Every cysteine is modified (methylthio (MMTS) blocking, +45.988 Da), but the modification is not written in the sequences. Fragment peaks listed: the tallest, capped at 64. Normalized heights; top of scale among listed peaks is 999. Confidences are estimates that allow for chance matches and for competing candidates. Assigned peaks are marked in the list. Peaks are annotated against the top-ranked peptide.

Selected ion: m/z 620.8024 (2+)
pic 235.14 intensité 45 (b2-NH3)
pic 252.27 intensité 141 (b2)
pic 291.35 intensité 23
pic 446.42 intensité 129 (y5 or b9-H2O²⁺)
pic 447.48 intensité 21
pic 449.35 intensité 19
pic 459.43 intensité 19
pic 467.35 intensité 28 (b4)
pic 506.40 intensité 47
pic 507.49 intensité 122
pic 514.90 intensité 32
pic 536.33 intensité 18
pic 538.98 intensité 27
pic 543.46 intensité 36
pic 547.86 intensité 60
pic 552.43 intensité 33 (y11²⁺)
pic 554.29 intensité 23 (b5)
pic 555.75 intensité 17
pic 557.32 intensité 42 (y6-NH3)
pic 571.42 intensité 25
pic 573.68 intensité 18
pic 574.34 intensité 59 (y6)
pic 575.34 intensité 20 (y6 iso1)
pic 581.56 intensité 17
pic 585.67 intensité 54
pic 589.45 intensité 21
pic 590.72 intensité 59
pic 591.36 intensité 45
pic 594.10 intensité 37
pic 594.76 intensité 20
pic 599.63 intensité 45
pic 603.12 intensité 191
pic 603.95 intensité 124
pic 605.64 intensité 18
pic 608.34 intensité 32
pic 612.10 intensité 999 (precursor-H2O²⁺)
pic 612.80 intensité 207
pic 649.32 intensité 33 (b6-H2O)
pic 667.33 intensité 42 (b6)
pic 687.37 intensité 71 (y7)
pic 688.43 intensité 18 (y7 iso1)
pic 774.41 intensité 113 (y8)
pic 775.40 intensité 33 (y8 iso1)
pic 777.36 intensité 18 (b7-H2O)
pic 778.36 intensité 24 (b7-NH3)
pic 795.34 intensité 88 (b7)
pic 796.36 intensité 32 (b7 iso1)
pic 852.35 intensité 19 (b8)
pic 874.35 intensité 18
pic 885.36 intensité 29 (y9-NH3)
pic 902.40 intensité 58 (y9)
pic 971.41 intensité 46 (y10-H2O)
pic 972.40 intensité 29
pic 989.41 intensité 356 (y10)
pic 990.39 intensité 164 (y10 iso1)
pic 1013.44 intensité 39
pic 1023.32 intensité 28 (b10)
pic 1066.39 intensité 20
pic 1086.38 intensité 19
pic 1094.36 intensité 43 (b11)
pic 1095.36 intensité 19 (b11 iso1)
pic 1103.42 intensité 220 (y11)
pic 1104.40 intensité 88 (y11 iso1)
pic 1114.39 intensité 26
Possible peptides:
1. HNSQSLQGGNAK: almost certain, 99%
Modifications: none; Elemental formula: C49H81N19O19; Error: -4.3 ppm; Matched intensity: 67%; Bond coverage: 10 of 11; Protein: Endophilin-A (BEMITA_LOCUS7260, A0A9P0AAH4); Observed mass: 1239.590 Da

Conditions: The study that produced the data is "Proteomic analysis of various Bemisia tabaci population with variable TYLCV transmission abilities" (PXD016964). The sample was obtained from Bemisia tabaci. Recorded for this sample: material: whole adult insects; medium: cotton seedlings. Protease for the digest: trypsin. Spectra from LTQ Orbitrap Velos. Fragment masses are of low resolution, good to about 0.5 m/z.